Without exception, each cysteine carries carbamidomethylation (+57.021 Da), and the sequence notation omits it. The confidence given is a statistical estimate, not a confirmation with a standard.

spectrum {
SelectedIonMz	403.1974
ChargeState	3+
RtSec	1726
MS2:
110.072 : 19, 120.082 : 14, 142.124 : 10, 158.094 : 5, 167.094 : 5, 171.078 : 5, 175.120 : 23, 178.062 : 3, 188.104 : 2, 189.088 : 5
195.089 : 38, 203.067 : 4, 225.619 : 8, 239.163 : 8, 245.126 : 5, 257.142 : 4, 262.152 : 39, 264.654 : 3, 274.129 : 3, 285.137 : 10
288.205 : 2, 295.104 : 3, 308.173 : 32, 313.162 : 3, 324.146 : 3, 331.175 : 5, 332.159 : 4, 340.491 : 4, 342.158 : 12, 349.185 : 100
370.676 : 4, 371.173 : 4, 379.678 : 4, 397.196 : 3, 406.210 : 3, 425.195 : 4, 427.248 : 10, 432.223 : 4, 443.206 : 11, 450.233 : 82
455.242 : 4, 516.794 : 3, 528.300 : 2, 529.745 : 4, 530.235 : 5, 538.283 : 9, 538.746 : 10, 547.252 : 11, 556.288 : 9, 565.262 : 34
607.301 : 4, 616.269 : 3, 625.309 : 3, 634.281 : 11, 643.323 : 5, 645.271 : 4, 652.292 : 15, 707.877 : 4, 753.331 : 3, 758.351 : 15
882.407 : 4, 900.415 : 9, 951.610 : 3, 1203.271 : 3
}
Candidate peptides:
1. LGHFTSDTSSR, 0.99
Elemental formula: C50H78N16O19
Monoisotopic mass: 1206.5629 Da
Matched intensity: 87%
Backbone bonds with an ion: 8 of 10
Source protein: Tomoregulin-1 (TMEFF1, Q8IYR6)
Position in protein: 368-378
Residues the ladder does not order: L1-H3
Labelled peaks: {"H immonium": 110.072, "F immonium": 120.082, "y_1-17": 158.094, "int GH-28": 167.094, "int TS-18": 171.078, "y_1": 175.120, "int TS": 189.088, "int GH": 195.089, "int SD": 203.067, "y_4^2+": 225.619, "y_2-17": 245.126, "int HF-28": 257.142, "y_2": 262.152, "y_5-18^2+": 274.129, "int HF": 285.137, "b_3": 308.173, "b_6-18^2+": 313.162, "y_3-18": 331.175, "y_3-17": 332.159, "int GHF": 342.158, "y_3": 349.185, "b_7-18^2+": 370.676, "b_7^2+": 379.678, "parent-18^3+": 397.196, "a_4": 427.248, "y_4-18": 432.223, "int GHFT": 443.206, "y_4": 450.233, "b_4": 455.242, "b_5-18": 538.283, "y_10-18^2+": 538.746, "y_5-18": 547.252, "b_5": 556.288, "y_5": 565.262, "b_6-18": 625.309, "y_6-18": 634.281, "b_6": 643.323, "y_6": 652.292, "b_7": 758.351, "y_8-18": 882.407, "y_8": 900.415}

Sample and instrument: Source organism: Homo sapiens. Dissociation method: HCD.